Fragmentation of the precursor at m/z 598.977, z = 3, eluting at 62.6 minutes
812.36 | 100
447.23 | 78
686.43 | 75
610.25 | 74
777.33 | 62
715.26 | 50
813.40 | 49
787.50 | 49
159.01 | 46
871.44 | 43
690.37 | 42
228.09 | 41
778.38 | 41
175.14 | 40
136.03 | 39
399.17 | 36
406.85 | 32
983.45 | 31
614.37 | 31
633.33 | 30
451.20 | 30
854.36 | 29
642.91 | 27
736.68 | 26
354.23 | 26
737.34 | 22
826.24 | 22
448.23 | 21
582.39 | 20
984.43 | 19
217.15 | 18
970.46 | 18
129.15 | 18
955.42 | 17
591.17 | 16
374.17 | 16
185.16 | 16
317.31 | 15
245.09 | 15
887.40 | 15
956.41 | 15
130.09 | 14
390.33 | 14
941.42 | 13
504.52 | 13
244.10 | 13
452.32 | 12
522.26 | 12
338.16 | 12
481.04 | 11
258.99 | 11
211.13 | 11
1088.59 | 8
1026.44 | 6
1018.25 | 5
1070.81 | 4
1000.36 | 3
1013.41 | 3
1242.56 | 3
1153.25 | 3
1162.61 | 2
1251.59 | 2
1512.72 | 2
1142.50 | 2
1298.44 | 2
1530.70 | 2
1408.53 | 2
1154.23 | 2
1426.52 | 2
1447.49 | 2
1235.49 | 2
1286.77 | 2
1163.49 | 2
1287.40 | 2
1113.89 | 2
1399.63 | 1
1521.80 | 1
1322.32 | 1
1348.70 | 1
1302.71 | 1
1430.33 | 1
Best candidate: DIRPGAPFEPTYIYR
Match confidence: almost certain
Not ruled out: none
Modifications: none | Bond coverage: 9 of 14 | Residues whose order the peaks leave open: D1-A6
Assigned peaks:
ion	m/z
immonium Y	136.03
y1	175.14
b2-H2O	211.13
y2	338.16
b7²⁺	354.23
y6²⁺	406.85
y3	451.20
y3 13C	452.32
b5-NH3	522.26
b11-H2O²⁺	582.39
b11²⁺	591.17
b6	610.25
y4	614.37
y5	715.26
y6	812.36
y6 13C	813.40
b8	854.36
y7	941.42
b9	983.45
b9 13C	984.43
y8	1088.59

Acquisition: Biological source: Xenopus laevis. Sample details: material: egg extract; extract: biotinylated H3.3 N-terminal tail peptide pull-down, streptavidin beads. Protease for the digest: trypsin. Run on Orbitrap Fusion, fragmented with HCD. Low-resolution MS/MS; allow 0.5 m/z on fragment masses.